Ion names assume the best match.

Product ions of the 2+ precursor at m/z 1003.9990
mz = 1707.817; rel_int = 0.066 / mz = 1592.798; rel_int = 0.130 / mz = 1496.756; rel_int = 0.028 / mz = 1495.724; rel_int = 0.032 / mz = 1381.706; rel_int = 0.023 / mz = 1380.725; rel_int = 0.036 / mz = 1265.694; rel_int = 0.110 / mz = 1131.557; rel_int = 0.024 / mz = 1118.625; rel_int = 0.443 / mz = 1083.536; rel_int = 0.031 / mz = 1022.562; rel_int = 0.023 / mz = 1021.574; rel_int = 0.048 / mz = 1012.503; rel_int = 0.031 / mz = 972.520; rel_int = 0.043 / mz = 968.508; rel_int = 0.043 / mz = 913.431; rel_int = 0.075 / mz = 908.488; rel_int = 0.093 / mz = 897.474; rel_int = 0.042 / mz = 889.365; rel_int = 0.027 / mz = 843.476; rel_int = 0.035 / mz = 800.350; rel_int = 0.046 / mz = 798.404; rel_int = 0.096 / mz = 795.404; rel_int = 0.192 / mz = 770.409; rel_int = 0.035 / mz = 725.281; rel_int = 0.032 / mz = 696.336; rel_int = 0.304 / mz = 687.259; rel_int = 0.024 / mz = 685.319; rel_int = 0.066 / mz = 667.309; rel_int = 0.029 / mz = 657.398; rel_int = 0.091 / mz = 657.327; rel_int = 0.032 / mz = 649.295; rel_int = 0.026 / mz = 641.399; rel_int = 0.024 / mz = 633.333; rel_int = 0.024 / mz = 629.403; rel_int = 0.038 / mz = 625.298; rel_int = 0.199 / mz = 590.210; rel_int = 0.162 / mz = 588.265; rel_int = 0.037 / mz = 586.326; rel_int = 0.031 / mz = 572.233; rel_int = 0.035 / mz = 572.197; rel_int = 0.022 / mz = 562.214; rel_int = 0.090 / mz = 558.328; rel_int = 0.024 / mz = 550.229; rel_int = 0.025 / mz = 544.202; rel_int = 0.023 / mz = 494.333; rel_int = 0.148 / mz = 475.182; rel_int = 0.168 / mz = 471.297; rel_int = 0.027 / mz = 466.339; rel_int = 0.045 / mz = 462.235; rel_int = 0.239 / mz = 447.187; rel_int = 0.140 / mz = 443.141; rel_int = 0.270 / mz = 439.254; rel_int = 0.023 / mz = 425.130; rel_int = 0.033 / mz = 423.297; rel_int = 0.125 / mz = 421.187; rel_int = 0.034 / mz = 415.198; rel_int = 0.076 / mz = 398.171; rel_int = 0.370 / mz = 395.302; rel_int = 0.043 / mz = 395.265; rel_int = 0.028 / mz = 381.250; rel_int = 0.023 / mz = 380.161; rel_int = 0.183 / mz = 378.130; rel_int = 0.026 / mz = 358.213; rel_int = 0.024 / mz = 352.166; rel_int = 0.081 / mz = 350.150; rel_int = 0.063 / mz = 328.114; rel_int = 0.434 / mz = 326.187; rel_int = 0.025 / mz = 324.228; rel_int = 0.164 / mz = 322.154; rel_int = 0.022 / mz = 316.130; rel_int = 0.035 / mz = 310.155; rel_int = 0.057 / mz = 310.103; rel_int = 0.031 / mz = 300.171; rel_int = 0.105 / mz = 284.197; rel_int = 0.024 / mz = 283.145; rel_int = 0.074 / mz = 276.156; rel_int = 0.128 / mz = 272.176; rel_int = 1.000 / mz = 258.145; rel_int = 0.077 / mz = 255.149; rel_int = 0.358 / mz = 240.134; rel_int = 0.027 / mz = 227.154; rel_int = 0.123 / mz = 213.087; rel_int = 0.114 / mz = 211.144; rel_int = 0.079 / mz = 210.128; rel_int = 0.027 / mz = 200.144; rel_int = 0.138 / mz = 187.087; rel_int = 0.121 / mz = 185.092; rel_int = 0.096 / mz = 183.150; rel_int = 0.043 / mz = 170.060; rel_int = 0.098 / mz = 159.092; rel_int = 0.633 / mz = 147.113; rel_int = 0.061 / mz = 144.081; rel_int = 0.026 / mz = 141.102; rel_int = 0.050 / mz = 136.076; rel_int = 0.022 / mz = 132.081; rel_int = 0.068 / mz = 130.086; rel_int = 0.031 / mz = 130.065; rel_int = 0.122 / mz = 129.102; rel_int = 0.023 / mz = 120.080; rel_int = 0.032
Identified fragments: 147.113: y1 | 276.156: y2 | 462.235: y3 | 625.298: y4 | 696.336: y5 | 795.404: y6 | 908.488: y7 | 1021.574: y8 | 1118.625: y9 | 1265.694: y10 | 1380.725: y11 | 1592.798: y13 | 1707.817: y14 | 300.171: b2 | 415.198: b3 | 889.365: b7 | 129.102: y1-H2O | 130.086: y1-NH3 | 258.145: y2-H2O | 272.176: a2 | 183.150: int. PL-CO | 185.092: int. DP-CO | 211.144: int. PL | 213.087: int. DP | 284.197: int. LVA | 316.130: int. WE | 322.154: int. YW-CO | 324.228: int. PLL | 328.114: int. DPD | 350.150: int. YW | 358.213: int. FPL | 378.130: int. DDF | 421.187: int. AYW | 423.297: int. PLLV | 443.141: int. DPDD | 471.297: int. FPLL | 475.182: int. PDDF | 494.333: int. PLLVA | 550.229: int. AYWE | 572.233: int. PDDFP | 657.398: int. PLLVAY | 685.319: int. PDDFPL | 120.080: immonium F | 136.076: immonium Y | 159.092: immonium W
Assignment: WIDPDDFPLLVAYWEK [almost certain]
PTMs: none | Chemical formula: C99H135N19O26 | Monoisotopic mass: 2005.9826 Da | Cleavages seen: 13 of 15 | Source protein: Calsequestrin-2 (CASQ2, O14958) | Order not fixed by the main ion series: W1-I2, P4-D5

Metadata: Source species: Homo sapiens. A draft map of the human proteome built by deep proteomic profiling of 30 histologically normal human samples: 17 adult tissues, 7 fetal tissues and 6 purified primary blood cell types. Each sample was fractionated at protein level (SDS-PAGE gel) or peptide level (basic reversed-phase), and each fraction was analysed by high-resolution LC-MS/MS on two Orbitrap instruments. Recorded for this sample: clinical group: histologically normal; time: adult; material: heart; extract: SDS-PAGE gel protein fractionation; method: gel fractionation, LTQ Orbitrap Elite; fraction: 13. Ion dissociation was performed by HCD.